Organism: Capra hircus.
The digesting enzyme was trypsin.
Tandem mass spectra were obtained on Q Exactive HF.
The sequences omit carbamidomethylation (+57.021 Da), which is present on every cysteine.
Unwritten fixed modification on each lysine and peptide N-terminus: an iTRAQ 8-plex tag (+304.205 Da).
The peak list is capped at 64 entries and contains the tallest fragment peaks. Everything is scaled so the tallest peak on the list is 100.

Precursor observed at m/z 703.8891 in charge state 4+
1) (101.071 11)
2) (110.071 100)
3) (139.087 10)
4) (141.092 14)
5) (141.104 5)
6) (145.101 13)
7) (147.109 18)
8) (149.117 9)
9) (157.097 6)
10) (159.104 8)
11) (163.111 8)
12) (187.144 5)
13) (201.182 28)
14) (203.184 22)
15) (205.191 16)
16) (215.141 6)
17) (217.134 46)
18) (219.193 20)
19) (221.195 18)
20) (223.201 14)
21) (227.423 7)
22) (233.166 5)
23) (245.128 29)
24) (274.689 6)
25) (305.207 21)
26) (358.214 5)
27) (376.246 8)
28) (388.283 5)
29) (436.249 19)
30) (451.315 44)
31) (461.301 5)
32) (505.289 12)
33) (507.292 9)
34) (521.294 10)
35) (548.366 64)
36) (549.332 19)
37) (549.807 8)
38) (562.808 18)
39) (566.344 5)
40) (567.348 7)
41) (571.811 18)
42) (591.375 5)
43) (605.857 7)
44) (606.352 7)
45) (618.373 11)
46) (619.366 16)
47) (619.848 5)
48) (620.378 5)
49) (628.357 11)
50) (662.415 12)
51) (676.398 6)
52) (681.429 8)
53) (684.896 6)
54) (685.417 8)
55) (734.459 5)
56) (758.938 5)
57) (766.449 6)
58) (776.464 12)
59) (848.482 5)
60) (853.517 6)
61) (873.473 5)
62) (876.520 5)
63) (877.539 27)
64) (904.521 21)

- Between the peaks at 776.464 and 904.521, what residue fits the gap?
  For a gap of 128.057, the match is glutamine (Q), with residue mass 128.059.

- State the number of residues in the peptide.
  A total of 20 residues.

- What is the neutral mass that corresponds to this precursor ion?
  2811.527 Da, which is the difference m/z − 1.00728 multiplied by 4.

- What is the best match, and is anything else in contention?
  1) MLINQHTLLFGGDTNPAHPK [very strong]

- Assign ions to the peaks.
  110.071 imm H, 548.366 y2, 451.315 y1, 904.521 b5, 436.249 b1, 549.332 b2, 571.811 b7^2, 562.808 b7-18^2, 776.464 b4, 662.415 b3, 101.071 imm Q, 628.357 b8^2, 521.294 b6^2, 685.417 y3, 274.689 y2^2, 853.517 y5, 684.896 b9^2, 876.520 a5, 619.848 b8-17^2

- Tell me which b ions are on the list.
  b1, b2, b3, b4, b5, b6, b7, b8 and b9.

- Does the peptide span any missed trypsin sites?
  Missed sites: 0.

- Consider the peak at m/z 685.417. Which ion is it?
  The ion y3 accounts for m/z 685.417: the last 3 residues (HPK), charge 1+.